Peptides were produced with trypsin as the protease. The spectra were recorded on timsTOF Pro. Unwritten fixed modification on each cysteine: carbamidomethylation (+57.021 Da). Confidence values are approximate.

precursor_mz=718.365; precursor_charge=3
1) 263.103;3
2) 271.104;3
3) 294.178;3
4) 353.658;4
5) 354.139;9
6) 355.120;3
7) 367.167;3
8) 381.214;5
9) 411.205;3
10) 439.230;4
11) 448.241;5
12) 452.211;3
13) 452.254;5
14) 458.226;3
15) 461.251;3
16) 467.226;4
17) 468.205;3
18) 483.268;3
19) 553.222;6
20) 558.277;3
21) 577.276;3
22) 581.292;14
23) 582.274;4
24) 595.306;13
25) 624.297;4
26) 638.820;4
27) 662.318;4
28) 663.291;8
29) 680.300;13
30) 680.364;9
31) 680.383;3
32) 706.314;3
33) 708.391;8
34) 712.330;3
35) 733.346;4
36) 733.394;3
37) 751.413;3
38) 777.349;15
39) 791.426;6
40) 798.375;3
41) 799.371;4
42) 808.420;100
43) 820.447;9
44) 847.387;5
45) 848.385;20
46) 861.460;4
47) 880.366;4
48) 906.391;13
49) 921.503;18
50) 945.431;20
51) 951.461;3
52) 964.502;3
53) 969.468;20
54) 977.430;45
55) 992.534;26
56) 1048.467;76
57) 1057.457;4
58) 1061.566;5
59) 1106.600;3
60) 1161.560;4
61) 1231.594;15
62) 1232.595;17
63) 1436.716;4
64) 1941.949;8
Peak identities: y2 (294.178), y3 (381.214), y4 (452.254), y5 (581.292), y6 (680.364), y7 (751.413), y8 (808.420), y9 (921.503), y9++ (461.251), y10 (992.534), b7 (680.300), b8 (777.349), b9 (848.385), b10 (977.430), b11 (1048.467), b12 (1161.560), b13 (1232.595), y7-H2O (733.394)
Top hit: AAPHSTDPAEAIAIGAVEASFK (confident)
Elemental formula: C95H149N25O32
Explained intensity: 60%
Cleavages seen: 14 of 21
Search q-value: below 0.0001
Observed mass: 2152.073 Da
Order not shown by the fragments: A1-D7, F21-K22